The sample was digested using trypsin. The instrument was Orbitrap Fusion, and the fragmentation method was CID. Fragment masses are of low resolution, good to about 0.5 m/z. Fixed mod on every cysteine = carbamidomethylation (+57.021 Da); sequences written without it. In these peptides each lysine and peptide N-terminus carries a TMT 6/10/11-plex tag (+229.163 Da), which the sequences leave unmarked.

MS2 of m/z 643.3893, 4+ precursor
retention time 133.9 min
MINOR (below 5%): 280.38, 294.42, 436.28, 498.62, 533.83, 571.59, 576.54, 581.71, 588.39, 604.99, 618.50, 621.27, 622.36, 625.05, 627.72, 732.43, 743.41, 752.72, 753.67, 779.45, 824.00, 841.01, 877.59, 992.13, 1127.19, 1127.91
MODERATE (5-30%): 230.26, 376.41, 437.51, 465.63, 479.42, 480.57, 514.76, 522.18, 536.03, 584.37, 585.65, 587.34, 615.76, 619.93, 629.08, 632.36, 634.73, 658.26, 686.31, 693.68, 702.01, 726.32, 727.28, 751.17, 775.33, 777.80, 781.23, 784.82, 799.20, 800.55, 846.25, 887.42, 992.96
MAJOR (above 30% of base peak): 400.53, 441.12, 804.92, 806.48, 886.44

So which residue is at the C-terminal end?
Lysine, symbol K.

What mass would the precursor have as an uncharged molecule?
The neutral mass is 2569.528 Da, from (m/z − 1.00728) × 4.

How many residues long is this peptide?
15 residues in total.

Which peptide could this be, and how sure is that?
KPDGTLVSFTADFKK
Match confidence: very strong, 99%

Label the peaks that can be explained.
376.41,y(1)
400.53,b(3)^2
441.12,y(3)^2
536.03,b(6)^2
585.65,b(7)^2
587.34,b(1)
629.08,b(8)^2
658.26,y(7)^2
751.17,y(9)^2
846.25,b(12)^2
886.44,y(12)^2
992.96,y(14)^2

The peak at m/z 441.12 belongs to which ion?
The ion observed at m/z 441.12 is y(3)^2. It represents the last 3 residues (FKK), charge 2+.

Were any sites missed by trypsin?
The number of missed sites is 1: after K14.

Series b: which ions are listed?
b1, b3, b6, b7, b8 and b12.

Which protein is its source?
Out at first protein homolog (OAF, Q86UD1), residues 63 to 77.